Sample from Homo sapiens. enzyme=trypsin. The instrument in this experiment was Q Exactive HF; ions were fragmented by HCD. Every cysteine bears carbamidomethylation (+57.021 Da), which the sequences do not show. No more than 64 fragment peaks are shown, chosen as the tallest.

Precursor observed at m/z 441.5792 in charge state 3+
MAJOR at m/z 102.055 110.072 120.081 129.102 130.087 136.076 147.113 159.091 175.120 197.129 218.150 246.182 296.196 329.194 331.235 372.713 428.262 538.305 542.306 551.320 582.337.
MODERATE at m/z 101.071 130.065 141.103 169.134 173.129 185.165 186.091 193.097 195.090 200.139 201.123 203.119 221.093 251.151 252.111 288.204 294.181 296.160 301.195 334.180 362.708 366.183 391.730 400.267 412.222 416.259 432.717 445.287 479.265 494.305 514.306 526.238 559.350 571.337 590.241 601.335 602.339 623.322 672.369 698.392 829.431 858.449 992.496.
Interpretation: RATVNT[-18.0106]FGYIAK
ID confidence: 90%
Alternatives: nothing close
Elemental formula: C61H95N17O16
Calculated monoisotopic mass: 1321.7143 Da
Precursor error: +1.1 ppm
Matched intensity: 48%
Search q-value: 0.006
Protein: Splicing factor 3B subunit 1 (SF3B1, O75533)
Neutral mass: 1321.716 Da
Stretches of unproven order: R1-T3
Fragment annotation:
| m/z | ion |
|---|---|
| 120.081 | F immonium |
| 129.102 | y(1)-H2O |
| 130.087 | y(1)-NH3 |
| 136.076 | Y immonium |
| 147.113 | y(1) |
| 193.097 | int(GY-CO) |
| 200.139 | y(2)-H2O |
| 201.123 | y(2)-NH3 |
| 218.150 | y(2) |
| 221.093 | int(GY) |
| 329.194 | b(3) |
| 331.235 | y(3) |
| 400.267 | a(4) |
| 428.262 | b(4) |
| 542.306 | b(5) |
| 551.320 | y(5) |
| 698.392 | y(6) |
| 829.431 | b(8) |
| 992.496 | b(9) |